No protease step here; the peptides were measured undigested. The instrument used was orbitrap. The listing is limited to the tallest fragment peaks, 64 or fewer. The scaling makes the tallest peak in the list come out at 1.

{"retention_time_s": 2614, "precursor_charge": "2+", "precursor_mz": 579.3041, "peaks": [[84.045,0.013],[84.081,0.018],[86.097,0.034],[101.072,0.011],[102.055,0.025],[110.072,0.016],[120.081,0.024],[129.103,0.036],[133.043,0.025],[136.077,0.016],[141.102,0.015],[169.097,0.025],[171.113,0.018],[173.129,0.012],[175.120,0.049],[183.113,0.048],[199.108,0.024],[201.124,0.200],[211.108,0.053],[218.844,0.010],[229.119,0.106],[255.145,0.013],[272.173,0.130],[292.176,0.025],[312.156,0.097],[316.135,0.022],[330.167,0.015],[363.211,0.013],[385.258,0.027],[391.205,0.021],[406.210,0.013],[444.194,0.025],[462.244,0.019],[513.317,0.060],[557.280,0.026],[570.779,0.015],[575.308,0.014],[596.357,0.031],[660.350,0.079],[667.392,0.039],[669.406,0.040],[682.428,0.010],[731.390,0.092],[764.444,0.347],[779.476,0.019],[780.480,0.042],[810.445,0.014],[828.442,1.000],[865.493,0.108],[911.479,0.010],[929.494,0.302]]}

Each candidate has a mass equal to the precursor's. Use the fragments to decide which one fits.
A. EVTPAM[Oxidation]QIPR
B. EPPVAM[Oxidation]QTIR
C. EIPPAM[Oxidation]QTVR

Answer: A, EVTPAM[Oxidation]QIPR.

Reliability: near certain, 99%
Identified fragments: imm. E-H2O 84.045, imm. L/I 86.097, imm. Q 101.072, a1 102.055, int. PA-CO 141.102, int. PA 169.097, int. TP-CO 171.113, y1 175.120, int. TP 199.108, a2 201.124, b2-H2O 211.108, b2 229.119, y2-NH3 255.145, y2 272.173, b3-H2O 312.156, int. PAM[Oxidation] 316.135, b3 330.167, y3 385.258, y7-NH3(2+) 406.210, int. PAM[Oxidation]Q 444.194, y4 513.317, int. PAM[Oxidation]QI 557.280, y5-CH4SO 596.357, y5 660.350, y6-CH4SO 667.392, y6 731.390, y7-CH4SO 764.444, y7 828.442, y8-CH4SO 865.493, y8-H2O 911.479, y8 929.494